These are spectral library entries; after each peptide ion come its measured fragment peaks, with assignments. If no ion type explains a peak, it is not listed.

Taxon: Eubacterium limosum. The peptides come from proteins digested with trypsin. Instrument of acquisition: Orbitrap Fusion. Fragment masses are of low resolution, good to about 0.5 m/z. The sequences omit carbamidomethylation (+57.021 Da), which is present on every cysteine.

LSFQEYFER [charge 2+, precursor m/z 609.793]
201.18	59	b_2
304.21	76	y_2
330.19	85	b_3-H2O
436.36	99	y_6²⁺
451.25	265	y_3
452.26	42	y_3 iso1
476.40	81	b_4
477.50	22	b_4 iso1
509.94	999	y_7²⁺
553.29	28	y_8²⁺
587.34	70	b_5-H2O
600.69	265	prec-H2O²⁺
614.37	134	y_4
615.31	30	y_4 iso1
743.43	486	y_5
744.46	171	y_5 iso1
768.44	78	b_6
854.40	28	y_6-NH3
871.47	315	y_6
872.52	156	y_6 iso1
1018.56	257	y_7
1044.58	61	b_8
1045.65	32	b_8 iso1
1105.52	69	y_8
1106.62	40	y_8 iso1
Posterior probability: 99%

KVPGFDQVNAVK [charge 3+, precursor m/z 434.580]
147.05	112	y_1
228.15	285	b_2
246.15	73	y_2
322.70	88	b_6²⁺
330.16	79	y_6²⁺
382.35	112	b_4
386.88	934	b_7²⁺
427.19	343	b_8-H2O²⁺
428.56	999	prec-H2O³⁺
431.27	66	y_4
493.28	70	b_9²⁺
513.40	70	y_5-NH3
528.69	179	b_10²⁺ or y_10-H2O²⁺
529.35	523	b_5
537.86	688	y_10²⁺
578.17	440	b_11²⁺
644.29	100	b_6
658.29	109	y_6
773.32	68	y_7
Posterior probability: 99%

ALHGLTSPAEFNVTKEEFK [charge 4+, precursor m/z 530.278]
389.29	101	b_8²⁺
480.12	967	b_10-H2O²⁺ or y_12³⁺
509.69	942	y_13³⁺
571.36	90	y_9²⁺
593.26	51	b_6
636.03	312	y_10²⁺
671.48	219	y_11²⁺
680.31	335	y_5 or b_7
720.06	999	y_12²⁺ or b_14²⁺
Posterior probability: 99%